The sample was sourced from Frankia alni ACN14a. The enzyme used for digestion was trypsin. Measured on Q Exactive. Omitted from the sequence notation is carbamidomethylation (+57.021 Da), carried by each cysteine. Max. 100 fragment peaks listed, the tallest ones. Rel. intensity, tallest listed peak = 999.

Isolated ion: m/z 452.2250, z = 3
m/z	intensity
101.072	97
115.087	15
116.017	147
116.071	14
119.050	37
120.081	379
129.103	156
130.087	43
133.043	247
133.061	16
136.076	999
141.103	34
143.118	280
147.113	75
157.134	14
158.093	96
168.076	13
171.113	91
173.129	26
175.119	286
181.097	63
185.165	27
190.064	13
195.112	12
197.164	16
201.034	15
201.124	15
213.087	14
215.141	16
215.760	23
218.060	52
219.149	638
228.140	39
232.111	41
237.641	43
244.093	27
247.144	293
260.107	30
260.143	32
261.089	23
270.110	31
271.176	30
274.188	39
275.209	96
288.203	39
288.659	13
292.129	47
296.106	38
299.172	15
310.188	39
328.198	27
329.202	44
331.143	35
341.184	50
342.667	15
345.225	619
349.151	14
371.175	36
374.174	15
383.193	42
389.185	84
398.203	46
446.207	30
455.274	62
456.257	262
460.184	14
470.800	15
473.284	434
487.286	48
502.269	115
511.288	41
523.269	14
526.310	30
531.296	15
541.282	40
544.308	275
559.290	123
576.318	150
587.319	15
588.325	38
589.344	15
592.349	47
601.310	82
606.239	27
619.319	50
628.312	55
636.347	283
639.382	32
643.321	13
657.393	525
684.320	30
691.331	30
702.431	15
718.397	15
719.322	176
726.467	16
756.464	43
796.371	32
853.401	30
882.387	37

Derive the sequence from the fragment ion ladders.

Charge 3+ and m/z 452.2250 put the neutral mass of the precursor at 1353.653 Da.

y series read C-terminus first; origin at water plus a proton (19.018):
y1 175.119: +156.101 = R
y2 288.203: +113.084 = L/I
y3 345.225: +57.022 = G
y4 473.284: +128.059 = Q
y5 636.347: +163.063 = Y
y6 796.371: +160.024 = C(+57.02)
y7 853.401: +57.030 = G
Mass difference, last y ion to MH+: 501.26 = a gap of unknown composition

Series: b; read from: N-terminus; start: a proton (1.007):
b2 260.143: +259.136 = perhaps K + M (order unknown)
b3 389.185: +129.042 = E
b4 502.269: +113.084 = L/I
b5 559.290: +57.021 = G
b6 719.322: +160.032 = C(+57.02)
b7 882.387: +163.065 = Y

Result: {259.136}ELGCYQGLR, incomplete where a mass is shown. L = Leu or Ile.

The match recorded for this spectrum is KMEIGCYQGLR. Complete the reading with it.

Gap 259.136 -> KM (259.135)
Whole peptide: calculated 1353.653 Da, measured 1353.653.

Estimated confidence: 0.99
Identified fragments:
101.072,immonium Q
133.043,immonium C(cam)
136.076,immonium Y
143.118,int(IG-CO)
158.093,y1-NH3
171.113,int(IG)
175.119,y1
190.064,int(GC-CO)
218.060,int(GC)
260.143,b2
261.089,int(ME)
271.176,y2-NH3
288.203,y2
292.129,int(YQ)
299.172,int(QGL)
328.198,y3-NH3
331.143,int(IGC)
345.225,y3
349.151,int(YQG)
371.175,b3-H2O
374.174,int(MEI)
389.185,b3
455.274,y4-H2O
456.257,y4-NH3
460.184,int(EIGC)
473.284,y4
502.269,b4
531.296,a5
541.282,b5-H2O
559.290,b5
619.319,y5-NH3
636.347,y5
691.331,a6
719.322,b6
796.371,y6
853.401,y7
882.387,b7